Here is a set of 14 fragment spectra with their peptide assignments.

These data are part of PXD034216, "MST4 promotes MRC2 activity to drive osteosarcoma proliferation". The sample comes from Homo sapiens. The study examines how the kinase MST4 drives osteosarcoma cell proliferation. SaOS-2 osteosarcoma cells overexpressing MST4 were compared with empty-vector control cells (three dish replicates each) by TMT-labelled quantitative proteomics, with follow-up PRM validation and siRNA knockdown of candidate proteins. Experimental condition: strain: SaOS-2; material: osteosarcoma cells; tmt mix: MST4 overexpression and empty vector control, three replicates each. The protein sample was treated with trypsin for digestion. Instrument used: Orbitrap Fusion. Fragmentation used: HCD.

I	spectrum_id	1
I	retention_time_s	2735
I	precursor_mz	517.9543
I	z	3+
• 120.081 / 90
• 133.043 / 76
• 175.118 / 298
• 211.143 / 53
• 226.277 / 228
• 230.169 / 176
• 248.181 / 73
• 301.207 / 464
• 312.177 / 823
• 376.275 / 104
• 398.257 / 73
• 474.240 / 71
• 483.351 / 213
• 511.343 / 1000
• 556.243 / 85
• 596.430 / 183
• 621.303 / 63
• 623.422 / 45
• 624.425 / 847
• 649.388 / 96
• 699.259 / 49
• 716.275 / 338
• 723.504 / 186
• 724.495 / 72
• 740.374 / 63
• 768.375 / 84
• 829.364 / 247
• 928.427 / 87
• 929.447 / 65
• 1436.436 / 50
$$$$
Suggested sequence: (+229.16)-APLLVLC(+57.02)EDHR - 0.99
Chemical formula: C65[13C]4H115N18[15N]O19S; Cleavages seen: 9 of 10; Measured neutral mass: 1550.841 Da
Fragment ions: b3 = 511.343, b4 = 624.425, y2 = 312.177, b1 = 301.207, y5 = 716.275, y1 = 175.118, y6 = 829.364, a3 = 483.351, a4 = 596.430, cleaved tag = 230.169, y7 = 928.427, y4 = 556.243, imm C(cam) = 133.043, b2 = 398.257, int PL = 211.143

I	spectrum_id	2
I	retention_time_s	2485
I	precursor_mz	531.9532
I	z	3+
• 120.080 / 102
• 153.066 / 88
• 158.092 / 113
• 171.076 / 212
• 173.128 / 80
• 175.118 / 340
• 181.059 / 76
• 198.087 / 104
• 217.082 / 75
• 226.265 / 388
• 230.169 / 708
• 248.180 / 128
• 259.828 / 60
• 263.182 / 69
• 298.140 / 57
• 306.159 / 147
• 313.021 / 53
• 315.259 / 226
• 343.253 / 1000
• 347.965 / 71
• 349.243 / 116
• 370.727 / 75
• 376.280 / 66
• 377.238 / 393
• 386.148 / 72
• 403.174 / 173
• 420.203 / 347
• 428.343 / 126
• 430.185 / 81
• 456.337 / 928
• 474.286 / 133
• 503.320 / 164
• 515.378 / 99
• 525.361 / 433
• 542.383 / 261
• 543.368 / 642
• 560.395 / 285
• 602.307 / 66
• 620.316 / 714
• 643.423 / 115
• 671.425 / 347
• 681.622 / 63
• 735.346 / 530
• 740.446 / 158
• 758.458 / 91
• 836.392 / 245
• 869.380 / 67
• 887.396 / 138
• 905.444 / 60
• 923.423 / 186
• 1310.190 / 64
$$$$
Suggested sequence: (+229.16)-ILSQSTDSLNMR - 0.99
Chemical formula: C63[13C]4H117N18[15N]O23S; Cleavages seen: 10 of 11; Measured neutral mass: 1592.838 Da
Fragment ions: b1 = 343.253, b2 = 456.337, y5 = 620.316, cleaved tag = 230.169, b3 = 543.368, y6 = 735.346, b3-H2O = 525.361, b4 = 671.425, y3 = 420.203, y1 = 175.118, y7 = 836.392, a1 = 315.259, y8 = 923.423, y3-NH3 = 403.174, b5-H2O = 740.446, y2 = 306.159, a2 = 428.343, y1-NH3 = 158.092, a3 = 515.378, b5 = 758.458, int TD = 217.082, y5-H2O = 602.307

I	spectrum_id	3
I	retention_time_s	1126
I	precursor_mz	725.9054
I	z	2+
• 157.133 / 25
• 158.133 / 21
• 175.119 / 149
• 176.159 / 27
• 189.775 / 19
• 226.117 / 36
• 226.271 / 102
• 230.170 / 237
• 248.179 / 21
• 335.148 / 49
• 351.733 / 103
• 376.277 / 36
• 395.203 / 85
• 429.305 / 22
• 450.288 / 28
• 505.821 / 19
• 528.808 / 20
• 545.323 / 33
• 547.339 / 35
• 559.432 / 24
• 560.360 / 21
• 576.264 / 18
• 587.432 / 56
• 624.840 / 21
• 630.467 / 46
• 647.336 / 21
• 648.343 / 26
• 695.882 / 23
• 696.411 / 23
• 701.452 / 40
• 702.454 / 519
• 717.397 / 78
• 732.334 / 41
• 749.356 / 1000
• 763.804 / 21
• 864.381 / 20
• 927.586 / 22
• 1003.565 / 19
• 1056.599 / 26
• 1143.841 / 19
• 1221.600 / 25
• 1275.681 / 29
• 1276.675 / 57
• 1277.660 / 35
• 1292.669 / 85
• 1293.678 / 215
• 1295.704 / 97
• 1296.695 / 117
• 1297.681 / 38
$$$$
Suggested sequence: (+229.16)-K(+229.16)DPQEGYR - 0.85
Chemical formula: C58[13C]8H105N15[15N]2O19; Cleavages seen: 4 of 7; Measured neutral mass: 1449.796 Da
Fragment ions: y6 = 749.356, b2 = 702.454, cleaved tag = 230.170, y1 = 175.119, y3 = 395.203, parent-NH3^2+ = 717.397, b1 = 587.432, y6-NH3 = 732.334, int PQ = 226.117, b5 = 1056.599, a1 = 559.432, y7 = 864.381, b5^2+ = 528.808

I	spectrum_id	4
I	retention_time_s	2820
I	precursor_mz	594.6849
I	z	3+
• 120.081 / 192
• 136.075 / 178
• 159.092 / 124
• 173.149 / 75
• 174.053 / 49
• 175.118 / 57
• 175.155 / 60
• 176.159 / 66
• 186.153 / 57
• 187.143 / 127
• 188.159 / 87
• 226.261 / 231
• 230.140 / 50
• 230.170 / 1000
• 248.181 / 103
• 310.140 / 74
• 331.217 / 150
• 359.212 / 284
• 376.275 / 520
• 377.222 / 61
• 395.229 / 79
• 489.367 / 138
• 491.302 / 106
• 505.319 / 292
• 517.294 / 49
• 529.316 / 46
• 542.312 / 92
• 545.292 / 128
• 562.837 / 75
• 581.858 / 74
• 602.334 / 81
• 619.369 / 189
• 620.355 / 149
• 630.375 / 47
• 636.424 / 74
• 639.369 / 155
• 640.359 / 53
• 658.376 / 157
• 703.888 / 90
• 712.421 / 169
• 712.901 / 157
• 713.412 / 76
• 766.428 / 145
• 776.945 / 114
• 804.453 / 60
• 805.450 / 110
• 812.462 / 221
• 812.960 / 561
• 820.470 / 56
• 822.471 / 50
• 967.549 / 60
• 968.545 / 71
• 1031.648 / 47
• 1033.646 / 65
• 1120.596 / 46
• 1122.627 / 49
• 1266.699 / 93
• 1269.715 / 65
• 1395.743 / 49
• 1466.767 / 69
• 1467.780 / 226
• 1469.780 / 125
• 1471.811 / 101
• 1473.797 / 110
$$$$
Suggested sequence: (+229.16)-EWLFK(+229.16)DEK(+229.16) - 0.99
Chemical formula: C76[13C]12H135N14[15N]3O21; Cleavages seen: 7 of 7; Measured neutral mass: 1781.033 Da
Fragment ions: cleaved tag = 230.170, y1 = 376.275, y2 = 505.319, b1 = 359.212, imm F = 120.081, y7^2+ = 712.421, b3 = 658.376, b6^2+ = 639.369, a1 = 331.217, b2 = 545.292, imm W = 159.092, b4 = 805.450, b7^2+ = 703.888, y3-H2O = 602.334, y5^2+ = 562.837, b5^2+ = 581.858, b3-H2O = 640.359, a2 = 517.294, a3 = 630.375

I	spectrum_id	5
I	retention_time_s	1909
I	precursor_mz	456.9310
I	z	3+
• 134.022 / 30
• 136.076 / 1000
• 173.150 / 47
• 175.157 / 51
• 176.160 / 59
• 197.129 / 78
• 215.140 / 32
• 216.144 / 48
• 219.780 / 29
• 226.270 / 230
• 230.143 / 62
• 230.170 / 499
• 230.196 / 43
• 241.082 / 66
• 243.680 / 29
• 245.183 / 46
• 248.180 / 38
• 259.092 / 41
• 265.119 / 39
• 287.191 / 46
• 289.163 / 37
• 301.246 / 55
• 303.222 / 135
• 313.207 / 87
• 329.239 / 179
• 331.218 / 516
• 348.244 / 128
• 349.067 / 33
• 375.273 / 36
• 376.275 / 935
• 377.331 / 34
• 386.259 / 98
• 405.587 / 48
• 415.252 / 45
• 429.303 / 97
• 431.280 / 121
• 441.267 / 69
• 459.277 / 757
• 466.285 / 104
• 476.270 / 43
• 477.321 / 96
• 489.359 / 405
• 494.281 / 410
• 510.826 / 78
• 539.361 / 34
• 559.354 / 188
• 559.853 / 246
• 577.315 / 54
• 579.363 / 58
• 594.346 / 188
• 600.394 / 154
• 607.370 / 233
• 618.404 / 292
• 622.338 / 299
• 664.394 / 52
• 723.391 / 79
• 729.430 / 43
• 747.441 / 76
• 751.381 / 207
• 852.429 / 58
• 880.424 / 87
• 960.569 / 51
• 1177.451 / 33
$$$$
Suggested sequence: (+229.16)-TQYEELK(+229.16) - 0.99
Chemical formula: C56[13C]8H103N11[15N]2O19; Cleavages seen: 6 of 6; Measured neutral mass: 1367.771 Da
Fragment ions: imm Y = 136.076, y1 = 376.275, b2 = 459.277, b1 = 331.218, cleaved tag = 230.170, y2 = 489.359, b3 = 622.338, y3 = 618.404, b4 = 751.381, a3 = 594.346, y3-H2O = 600.394, a1 = 303.222, a2 = 431.280, b5 = 880.424, a4 = 723.391, y4 = 747.441, b2-H2O = 441.267, int EE-H2O = 241.082, a5 = 852.429, y2^2+ = 245.183, y4-H2O = 729.430, int EE = 259.092

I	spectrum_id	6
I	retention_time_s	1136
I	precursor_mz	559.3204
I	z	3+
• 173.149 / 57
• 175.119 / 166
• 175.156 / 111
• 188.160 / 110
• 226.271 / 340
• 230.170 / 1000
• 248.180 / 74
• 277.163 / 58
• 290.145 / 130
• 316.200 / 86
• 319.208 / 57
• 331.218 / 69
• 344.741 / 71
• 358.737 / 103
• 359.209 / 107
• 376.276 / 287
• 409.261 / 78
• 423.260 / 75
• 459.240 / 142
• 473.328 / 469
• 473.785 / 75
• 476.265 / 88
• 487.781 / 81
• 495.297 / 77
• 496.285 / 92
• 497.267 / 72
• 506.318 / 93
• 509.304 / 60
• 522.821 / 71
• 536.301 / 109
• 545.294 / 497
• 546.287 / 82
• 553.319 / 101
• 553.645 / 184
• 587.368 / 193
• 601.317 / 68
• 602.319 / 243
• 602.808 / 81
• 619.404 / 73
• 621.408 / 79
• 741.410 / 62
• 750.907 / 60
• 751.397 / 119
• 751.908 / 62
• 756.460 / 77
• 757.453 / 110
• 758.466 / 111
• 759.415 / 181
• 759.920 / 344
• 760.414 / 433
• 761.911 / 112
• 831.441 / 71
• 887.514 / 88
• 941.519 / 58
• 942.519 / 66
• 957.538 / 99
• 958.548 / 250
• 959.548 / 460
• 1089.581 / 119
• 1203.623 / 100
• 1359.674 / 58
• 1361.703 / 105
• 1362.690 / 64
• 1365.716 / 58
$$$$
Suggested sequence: (+229.16)-K(+229.16)EEEDNPK(+229.16) - 0.99
Chemical formula: C64[13C]12H125N14[15N]3O24; Cleavages seen: 6 of 7; Measured neutral mass: 1674.939 Da
Fragment ions: cleaved tag = 230.170, b5^2+ = 545.294, y2 = 473.328, y1 = 376.276, b6^2+ = 602.319, y3 = 587.368, parent-NH3^3+ = 553.645, b5 = 1089.581, b2^2+ = 358.737, parent-H2O^3+ = 553.319, b6 = 1203.623, b4^2+ = 487.781, b3^2+ = 423.260, y5 = 831.441

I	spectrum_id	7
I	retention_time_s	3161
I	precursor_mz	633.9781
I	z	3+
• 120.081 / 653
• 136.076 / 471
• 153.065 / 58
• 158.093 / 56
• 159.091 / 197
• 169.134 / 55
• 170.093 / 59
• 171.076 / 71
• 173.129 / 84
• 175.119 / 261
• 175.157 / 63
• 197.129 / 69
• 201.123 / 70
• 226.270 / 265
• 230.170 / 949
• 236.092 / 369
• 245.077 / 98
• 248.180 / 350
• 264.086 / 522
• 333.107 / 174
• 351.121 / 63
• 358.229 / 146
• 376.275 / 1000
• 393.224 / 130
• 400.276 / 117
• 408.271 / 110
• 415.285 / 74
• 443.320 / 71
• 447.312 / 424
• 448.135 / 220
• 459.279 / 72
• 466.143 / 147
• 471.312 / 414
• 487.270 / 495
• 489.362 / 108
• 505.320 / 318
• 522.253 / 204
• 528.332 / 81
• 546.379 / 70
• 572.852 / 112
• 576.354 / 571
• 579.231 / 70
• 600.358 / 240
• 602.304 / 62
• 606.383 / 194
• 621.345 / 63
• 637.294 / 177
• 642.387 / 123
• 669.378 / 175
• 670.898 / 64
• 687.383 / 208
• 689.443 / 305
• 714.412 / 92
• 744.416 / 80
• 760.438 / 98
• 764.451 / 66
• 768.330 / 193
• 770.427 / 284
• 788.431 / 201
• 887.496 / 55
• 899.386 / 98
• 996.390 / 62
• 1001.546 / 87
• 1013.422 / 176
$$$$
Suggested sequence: (+229.16)-QELSTVNMMDEFAR - 0.99
Chemical formula: C77[13C]4H131N20[15N]O27S2; Cleavages seen: 11 of 13; Measured neutral mass: 1898.912 Da
Fragment ions: cleaved tag = 230.170, imm F = 120.081, b2 = 487.270, b5-H2O = 770.427, y1 = 175.119, b3 = 600.358, b4 = 687.383, b5 = 788.431, y6 = 768.330, y5 = 637.294, y8 = 1013.422, b4-H2O = 669.378, b1 = 358.229, y3 = 393.224, y7 = 899.386, a5 = 760.438, b7 = 1001.546, a2 = 459.279, y8-NH3 = 996.390, y1-NH3 = 158.093, b6 = 887.496

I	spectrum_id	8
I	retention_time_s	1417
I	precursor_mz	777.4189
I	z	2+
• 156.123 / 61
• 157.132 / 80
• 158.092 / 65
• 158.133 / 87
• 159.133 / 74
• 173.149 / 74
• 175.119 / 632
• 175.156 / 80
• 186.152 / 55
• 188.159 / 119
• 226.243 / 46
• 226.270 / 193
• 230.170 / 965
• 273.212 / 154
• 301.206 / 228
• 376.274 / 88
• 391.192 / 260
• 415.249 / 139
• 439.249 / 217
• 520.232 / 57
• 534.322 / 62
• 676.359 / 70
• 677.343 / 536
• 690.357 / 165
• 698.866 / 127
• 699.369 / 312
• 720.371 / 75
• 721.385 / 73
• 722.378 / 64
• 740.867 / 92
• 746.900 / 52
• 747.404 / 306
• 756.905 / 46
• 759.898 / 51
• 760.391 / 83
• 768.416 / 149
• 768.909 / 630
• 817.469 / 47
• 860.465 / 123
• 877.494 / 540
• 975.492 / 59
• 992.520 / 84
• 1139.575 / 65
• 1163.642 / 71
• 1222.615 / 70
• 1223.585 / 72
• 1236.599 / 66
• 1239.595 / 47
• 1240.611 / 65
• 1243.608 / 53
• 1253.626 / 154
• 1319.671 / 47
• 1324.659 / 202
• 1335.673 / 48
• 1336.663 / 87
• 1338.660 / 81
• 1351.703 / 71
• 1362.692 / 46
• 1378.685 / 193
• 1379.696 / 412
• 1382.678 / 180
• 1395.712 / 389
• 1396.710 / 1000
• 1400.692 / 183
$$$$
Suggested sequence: (+229.16)-ANFDK(+229.16)ESER - 0.99
Chemical formula: C61[13C]8H110N16[15N]2O22; Cleavages seen: 7 of 8; Measured neutral mass: 1552.823 Da
Fragment ions: cleaved tag = 230.170, y1 = 175.119, parent-NH3^2+ = 768.909, y5 = 877.494, b4 = 677.343, y3 = 391.192, b1 = 301.206, y5^2+ = 439.249, b8^2+ = 690.357, a1 = 273.212, y8 = 1253.626, parent-H2O^2+ = 768.416, b2 = 415.249, y5-NH3 = 860.465, y6 = 992.520, b6 = 1163.642, y8-NH3 = 1236.599, y7 = 1139.575, y1-NH3 = 158.092, a3 = 534.322, y6-NH3 = 975.492, y4 = 520.232, b8-NH3 = 1362.692

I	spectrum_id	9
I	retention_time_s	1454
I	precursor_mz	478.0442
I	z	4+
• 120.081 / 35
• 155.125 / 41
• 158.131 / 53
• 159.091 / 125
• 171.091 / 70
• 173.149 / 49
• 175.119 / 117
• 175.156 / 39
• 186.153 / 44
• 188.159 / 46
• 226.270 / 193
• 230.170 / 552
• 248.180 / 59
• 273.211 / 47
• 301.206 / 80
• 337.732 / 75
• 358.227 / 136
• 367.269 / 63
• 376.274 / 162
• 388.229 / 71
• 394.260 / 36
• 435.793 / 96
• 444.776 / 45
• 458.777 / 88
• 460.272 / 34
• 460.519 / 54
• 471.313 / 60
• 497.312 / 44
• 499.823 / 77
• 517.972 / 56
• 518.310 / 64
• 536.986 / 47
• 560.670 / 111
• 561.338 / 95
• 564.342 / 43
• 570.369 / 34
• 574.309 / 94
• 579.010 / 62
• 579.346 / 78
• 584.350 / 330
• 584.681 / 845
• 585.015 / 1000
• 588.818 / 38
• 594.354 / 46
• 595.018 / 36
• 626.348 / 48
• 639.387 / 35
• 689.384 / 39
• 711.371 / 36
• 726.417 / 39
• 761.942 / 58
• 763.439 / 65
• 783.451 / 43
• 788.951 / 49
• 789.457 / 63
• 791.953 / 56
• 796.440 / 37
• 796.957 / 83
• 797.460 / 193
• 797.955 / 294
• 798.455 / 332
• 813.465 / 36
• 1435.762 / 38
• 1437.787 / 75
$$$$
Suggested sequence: (+229.16)-AK(+229.16)EEMEK(+229.16)K(+229.16) - 0.90
Chemical formula: C73[13C]16H153N15[15N]4O23S; Cleavages seen: 6 of 7; Measured neutral mass: 1908.148 Da
Fragment ions: cleaved tag = 230.170, y1 = 376.274, b4^2+ = 458.777, b1 = 301.206, y2^2+ = 367.269, y6^2+ = 626.348, a1 = 273.211, y7^3+ = 536.986, y4^2+ = 497.312, b6^2+ = 588.818, b3^2+ = 394.260

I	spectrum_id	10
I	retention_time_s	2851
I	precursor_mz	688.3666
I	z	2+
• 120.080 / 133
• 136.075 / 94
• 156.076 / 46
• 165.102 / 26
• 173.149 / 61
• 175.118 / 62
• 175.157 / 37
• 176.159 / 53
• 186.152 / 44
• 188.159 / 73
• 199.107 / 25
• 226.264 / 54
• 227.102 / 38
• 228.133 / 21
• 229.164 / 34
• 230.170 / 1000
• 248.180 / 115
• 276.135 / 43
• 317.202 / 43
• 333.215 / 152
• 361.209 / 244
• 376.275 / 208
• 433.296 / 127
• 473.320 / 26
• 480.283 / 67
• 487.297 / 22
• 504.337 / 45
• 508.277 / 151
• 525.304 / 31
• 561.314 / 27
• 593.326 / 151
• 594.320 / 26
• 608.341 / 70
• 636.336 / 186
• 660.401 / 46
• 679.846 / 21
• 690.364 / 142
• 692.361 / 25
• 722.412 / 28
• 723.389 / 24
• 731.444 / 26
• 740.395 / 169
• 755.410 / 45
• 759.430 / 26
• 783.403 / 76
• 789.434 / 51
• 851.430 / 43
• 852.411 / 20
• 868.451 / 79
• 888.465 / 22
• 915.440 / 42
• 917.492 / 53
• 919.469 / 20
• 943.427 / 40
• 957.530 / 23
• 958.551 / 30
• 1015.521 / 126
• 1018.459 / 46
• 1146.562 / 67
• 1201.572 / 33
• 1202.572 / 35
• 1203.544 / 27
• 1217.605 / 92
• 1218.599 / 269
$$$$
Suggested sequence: (+229.16)-MFQFC(+57.02)GK(+229.16) - 0.99
Chemical formula: C57[13C]8H100N12[15N]2O14S2; Cleavages seen: 6 of 6; Measured neutral mass: 1374.719 Da
Fragment ions: cleaved tag = 230.170, b1 = 361.209, y1 = 376.275, b3 = 636.336, y4 = 740.395, a1 = 333.215, y3 = 593.326, b2 = 508.277, imm F = 120.080, y2 = 433.296, y6 = 1015.521, y5 = 868.451, b4 = 783.403, a3 = 608.341, a2 = 480.283, a4 = 755.410, y5-NH3 = 851.430, a5 = 915.440, b5 = 943.427, parent-NH3^2+ = 679.846

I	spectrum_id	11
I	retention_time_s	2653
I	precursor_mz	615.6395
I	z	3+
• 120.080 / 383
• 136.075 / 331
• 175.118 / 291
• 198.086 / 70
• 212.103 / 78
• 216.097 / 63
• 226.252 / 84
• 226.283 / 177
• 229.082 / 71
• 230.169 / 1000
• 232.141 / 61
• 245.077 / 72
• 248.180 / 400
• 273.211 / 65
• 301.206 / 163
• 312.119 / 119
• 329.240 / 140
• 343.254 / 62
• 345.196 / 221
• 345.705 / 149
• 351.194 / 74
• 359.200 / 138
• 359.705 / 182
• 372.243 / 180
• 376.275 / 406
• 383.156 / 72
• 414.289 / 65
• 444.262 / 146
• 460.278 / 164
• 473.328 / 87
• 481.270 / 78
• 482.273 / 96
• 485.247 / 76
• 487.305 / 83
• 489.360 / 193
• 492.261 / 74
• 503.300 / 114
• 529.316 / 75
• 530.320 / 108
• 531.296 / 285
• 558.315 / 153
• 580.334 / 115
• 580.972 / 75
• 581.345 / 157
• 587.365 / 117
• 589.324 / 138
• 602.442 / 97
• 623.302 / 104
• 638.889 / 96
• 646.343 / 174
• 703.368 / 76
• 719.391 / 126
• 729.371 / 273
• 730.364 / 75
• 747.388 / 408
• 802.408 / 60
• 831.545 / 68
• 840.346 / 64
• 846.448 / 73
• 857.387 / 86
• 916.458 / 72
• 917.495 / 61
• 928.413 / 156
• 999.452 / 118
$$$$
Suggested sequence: (+229.16)-VMEGTVAAQDEFYR - 0.99
Chemical formula: C78[13C]4H126N19[15N]O26S; Cleavages seen: 10 of 13; Measured neutral mass: 1843.897 Da
Fragment ions: cleaved tag = 230.169, b5 = 747.388, imm F = 120.080, imm Y = 136.075, y1 = 175.118, b5-H2O = 729.371, b4 = 646.343, b2 = 460.278, y7 = 928.413, b1 = 329.240, b3 = 589.324, a5 = 719.391, y8 = 999.452, y6 = 857.387, y3 = 485.247, b6 = 846.448, y6-NH3 = 840.346, b7 = 917.495

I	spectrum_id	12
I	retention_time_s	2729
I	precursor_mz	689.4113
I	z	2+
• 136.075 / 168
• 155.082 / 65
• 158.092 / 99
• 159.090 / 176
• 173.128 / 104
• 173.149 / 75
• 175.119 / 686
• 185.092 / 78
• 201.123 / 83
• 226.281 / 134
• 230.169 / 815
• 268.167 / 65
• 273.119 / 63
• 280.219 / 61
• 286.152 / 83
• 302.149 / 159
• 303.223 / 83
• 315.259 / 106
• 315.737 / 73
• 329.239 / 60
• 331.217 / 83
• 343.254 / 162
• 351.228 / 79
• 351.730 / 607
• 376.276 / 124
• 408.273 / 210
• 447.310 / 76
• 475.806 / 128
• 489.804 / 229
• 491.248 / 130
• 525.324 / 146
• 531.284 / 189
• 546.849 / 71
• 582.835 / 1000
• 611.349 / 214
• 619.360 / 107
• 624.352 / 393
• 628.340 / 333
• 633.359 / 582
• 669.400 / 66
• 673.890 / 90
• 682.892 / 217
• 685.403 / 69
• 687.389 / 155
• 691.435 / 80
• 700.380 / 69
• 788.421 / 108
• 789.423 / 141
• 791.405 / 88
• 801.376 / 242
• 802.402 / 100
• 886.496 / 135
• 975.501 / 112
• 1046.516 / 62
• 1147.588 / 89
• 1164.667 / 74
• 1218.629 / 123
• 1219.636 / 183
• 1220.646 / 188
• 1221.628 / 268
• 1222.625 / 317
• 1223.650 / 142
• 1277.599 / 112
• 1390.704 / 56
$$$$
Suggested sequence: (+229.16)-ITQDLMAK(+229.16) - 0.90
Chemical formula: C55[13C]8H110N12[15N]2O17S; Cleavages seen: 4 of 7; Measured neutral mass: 1376.808 Da
Fragment ions: cleaved tag = 230.169, b1 = 343.254, b4 = 687.389, y5-NH3 = 789.423, y1 = 376.276, a1 = 315.259, y4 = 691.435, y2 = 447.310

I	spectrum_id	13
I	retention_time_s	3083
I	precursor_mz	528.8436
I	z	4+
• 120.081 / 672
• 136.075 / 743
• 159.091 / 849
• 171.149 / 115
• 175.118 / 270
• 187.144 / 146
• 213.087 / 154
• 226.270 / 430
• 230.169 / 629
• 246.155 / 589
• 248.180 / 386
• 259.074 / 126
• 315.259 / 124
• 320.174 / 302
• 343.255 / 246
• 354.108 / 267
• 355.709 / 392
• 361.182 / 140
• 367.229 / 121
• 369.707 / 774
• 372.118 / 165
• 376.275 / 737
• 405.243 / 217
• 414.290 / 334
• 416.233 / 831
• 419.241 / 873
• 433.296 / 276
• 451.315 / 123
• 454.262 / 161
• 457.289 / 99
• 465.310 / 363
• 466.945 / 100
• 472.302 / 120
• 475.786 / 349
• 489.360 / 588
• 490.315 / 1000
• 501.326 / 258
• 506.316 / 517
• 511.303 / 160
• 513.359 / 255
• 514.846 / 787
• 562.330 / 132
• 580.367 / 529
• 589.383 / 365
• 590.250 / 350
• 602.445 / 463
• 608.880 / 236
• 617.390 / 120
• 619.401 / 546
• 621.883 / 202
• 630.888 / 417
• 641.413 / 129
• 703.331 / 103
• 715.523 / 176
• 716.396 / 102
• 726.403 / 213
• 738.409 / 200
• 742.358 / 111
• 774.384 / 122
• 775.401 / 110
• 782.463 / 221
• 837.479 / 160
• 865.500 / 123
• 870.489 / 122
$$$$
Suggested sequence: (+229.16)-K(+229.16)TAGLVMTHLILK(+229.16) - 0.99
Chemical formula: C89[13C]12H177N20[15N]3O22S; Cleavages seen: 8 of 12; Measured neutral mass: 2111.345 Da
Fragment ions: b6^2+ = 514.846, y1 = 376.275, cleaved tag = 230.169, y2 = 489.360, b7^2+ = 580.367, y3 = 602.445, b8^2+ = 630.888, b5^2+ = 465.310, b8-H2O^2+ = 621.883, y4 = 715.523

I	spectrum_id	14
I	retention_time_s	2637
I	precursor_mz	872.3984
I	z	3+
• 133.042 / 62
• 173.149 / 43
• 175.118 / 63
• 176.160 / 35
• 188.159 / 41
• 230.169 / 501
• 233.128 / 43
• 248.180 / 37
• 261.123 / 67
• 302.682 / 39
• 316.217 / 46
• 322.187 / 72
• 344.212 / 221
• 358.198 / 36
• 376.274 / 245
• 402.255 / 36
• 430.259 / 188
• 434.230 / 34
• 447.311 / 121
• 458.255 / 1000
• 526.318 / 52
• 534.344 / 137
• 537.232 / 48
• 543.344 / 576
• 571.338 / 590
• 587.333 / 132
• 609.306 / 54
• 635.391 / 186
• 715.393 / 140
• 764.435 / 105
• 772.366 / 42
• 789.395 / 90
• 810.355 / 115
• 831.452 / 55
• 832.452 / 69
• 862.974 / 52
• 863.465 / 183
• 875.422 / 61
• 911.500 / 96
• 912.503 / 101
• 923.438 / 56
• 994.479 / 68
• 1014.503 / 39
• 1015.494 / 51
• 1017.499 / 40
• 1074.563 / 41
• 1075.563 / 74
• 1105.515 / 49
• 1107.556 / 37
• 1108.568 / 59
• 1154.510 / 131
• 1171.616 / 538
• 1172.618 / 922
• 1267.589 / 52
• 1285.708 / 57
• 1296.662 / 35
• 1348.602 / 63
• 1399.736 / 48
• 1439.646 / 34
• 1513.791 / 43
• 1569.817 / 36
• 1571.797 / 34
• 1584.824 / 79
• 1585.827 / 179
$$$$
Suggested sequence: (+229.16)-ATGQQC(+57.02)TEAGDIC(+57.02)AIC(+57.02)QAEFR - 0.90
Chemical formula: C103[13C]4H172N31[15N]O38S3; Cleavages seen: 13 of 20; Measured neutral mass: 2614.173 Da
Fragment ions: cleaved tag = 230.169, b5 = 715.393, b4 = 587.333, y9 = 1154.510, y6 = 810.355, y2 = 322.187, y8 = 994.479, y1 = 175.118, b11 = 1348.602, imm C(cam) = 133.042, b6 = 875.422, y7 = 923.438, y10 = 1267.589, b8 = 1105.515, b2 = 402.255, y12 = 1439.646